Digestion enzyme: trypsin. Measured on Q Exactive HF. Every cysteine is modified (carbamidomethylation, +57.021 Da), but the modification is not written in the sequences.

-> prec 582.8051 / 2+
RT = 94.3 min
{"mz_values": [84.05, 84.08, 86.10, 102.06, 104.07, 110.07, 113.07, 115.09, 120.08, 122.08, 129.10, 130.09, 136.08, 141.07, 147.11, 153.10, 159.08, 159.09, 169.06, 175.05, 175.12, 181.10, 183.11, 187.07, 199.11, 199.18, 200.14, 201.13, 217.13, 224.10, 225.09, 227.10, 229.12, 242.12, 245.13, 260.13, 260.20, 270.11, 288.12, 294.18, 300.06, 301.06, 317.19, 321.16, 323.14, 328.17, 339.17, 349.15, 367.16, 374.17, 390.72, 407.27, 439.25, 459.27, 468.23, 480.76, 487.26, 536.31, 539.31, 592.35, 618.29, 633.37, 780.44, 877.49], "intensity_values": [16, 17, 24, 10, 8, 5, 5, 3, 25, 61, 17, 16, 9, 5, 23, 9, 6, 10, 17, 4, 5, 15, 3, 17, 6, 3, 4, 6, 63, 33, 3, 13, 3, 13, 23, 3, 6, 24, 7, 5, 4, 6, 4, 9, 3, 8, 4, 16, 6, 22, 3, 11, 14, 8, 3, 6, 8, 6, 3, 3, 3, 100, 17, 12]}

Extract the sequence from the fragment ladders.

Precursor (2+) at m/z 582.8051: neutral mass 1163.596 Da.

Here is the y series, read from the C-terminus and starting from water plus a proton (19.018):
y1 147.11: +128.09 = K
y2 260.20: +113.09 = L/I
y3 407.27: +147.07 = F
y4 536.31: +129.04 = E
y5 633.37: +97.06 = P
y6 780.44: +147.07 = F
y7 877.49: +97.05 = P
Between the last y ion and the whole peptide (MH+): 287.11 = perhaps T + W (order unknown)

What the steps support is [287.11]PFPEFLK; they leave the rest open. L is written for L/I.

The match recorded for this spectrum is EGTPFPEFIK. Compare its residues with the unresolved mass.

287.11 = EGT (calculated 287.112)
Its calculated mass is 1163.586 Da, and the precursor gives 1163.596.

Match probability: 99%
Matched peaks: 84.05 immonium E-H2O, 84.08 immonium K-NH3, 86.10 immonium L/I, 102.06 a1+, 120.08 immonium F, 129.10 y1-H2O+, 130.09 y1-NH3+, 147.11 y1+, 159.08 a2+, 169.06 b2-H2O+, 181.10 internal TP-H2O, 187.07 b2+, 199.11 internal TP, 217.13 internal PF-CO, 227.10 internal PE, 245.13 internal PF, 260.13 a3+, 260.20 y2+, 270.11 b3-H2O+, 317.19 y5++, 367.16 b4-H2O+, 374.17 internal FPE, 390.72 y6++, 407.27 y3+, 439.25 y7++, 480.76 y8-H2O++, 487.26 internal PEFI, 536.31 y4+, 618.29 internal PFPEF, 633.37 y5+, 780.44 y6+, 877.49 y7+